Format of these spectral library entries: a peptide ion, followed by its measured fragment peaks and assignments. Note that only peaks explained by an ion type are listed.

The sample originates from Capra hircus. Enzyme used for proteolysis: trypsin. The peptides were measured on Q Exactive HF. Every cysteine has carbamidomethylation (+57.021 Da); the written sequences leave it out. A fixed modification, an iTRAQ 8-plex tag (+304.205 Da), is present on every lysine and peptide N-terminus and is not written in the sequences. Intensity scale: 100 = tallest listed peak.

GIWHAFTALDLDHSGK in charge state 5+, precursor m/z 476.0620
- 110.071 | 100.0 H immonium;
- 159.091 | 8.9 W immonium;
- 201.123 | 12.2 int. LD-CO;
- 209.104 | 5.8 int. HA;
- 225.099 | 10.2 int. HS;
- 229.118 | 4.6 int. LD;
- 253.093 | 13.8 int. DH;
- 357.712 | 3.6 y4-H2O++;
- 362.230 | 21.3 b1;
- 366.177 | 2.9 int. LDH;
- 366.719 | 8.7 y4++;
- 399.730 | 49.0 b4++;
- 424.231 | 4.6 y5++;
- 435.250 | 30.2 b5++;
- 447.320 | 7.1 a2;
- 451.315 | 6.4 y1;
- 453.207 | 4.0 int. LDHS;
- 480.772 | 4.5 y6++;
- 481.204 | 3.9 int. DLDH;
- 508.337 | 16.1 y2;
- 508.781 | 5.3 b6++;
- 538.290 | 9.9 y7++;
- 550.301 | 20.4 b7-H2O++;
- 550.803 | 22.9 b7-H2O++ 13C;
- 595.371 | 18.6 y3;
- 633.397 | 6.6 a3;
- 661.394 | 24.0 b3
Est. probability: 99%